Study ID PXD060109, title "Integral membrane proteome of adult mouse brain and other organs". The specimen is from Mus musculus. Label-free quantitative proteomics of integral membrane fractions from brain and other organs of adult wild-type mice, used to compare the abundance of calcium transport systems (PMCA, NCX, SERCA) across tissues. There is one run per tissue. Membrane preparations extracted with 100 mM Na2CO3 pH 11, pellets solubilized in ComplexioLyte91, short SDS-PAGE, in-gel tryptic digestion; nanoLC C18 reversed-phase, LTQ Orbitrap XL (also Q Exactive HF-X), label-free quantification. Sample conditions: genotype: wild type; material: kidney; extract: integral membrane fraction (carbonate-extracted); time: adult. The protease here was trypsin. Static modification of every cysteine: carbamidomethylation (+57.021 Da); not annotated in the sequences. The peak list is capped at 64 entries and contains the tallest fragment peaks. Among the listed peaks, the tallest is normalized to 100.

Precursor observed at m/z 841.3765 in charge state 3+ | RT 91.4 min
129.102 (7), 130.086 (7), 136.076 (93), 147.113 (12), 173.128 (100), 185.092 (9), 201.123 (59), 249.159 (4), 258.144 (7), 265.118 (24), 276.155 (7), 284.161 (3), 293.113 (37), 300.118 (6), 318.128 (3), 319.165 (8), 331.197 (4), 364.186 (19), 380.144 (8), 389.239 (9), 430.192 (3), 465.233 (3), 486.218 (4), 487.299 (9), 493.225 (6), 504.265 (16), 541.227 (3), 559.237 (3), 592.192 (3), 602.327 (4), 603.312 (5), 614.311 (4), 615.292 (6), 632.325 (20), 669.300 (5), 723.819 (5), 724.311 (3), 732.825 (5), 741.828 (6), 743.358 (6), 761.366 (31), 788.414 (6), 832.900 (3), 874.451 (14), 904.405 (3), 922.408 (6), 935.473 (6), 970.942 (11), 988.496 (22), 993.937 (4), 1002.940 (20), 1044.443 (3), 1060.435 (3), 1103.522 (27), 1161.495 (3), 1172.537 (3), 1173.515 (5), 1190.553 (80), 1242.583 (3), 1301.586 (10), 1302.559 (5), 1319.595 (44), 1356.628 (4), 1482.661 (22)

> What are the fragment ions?
- y1 +K, 147.113
- y3 +PS, 331.197
- y4 +R, 487.299
- y5 +D, 602.327
- y6 +W, 788.414
- y7 +F, 935.473
- y10 +GSY, 1242.583
- y11 +N, 1356.628
- y17++, 1002.940
- y20++ +TTD, 1161.495
- b2 +SI, 201.123
- b6, 615.292
- y1-H2O, 129.102
- y1-NH3, 130.086
- y17-CH4SO++, 970.942
- y17-H2O++, 993.937
- b3-H2O, 284.161
- a2, 173.128
- int. TTD-H2O, 300.118
- int. TTD, 318.128
- immonium Y, 136.076

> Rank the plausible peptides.
SITTDPTM[Oxidation]TSDNGSYFWDRPSK
ID confidence: confident
Competing matches: nothing close

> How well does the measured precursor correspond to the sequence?
Since the calculated m/z is 841.3762, the error works out to +0.4 ppm.

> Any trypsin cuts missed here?
None present.

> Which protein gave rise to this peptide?
Meprin A subunit beta (Mep1b, Q61847), residues 518 to 539.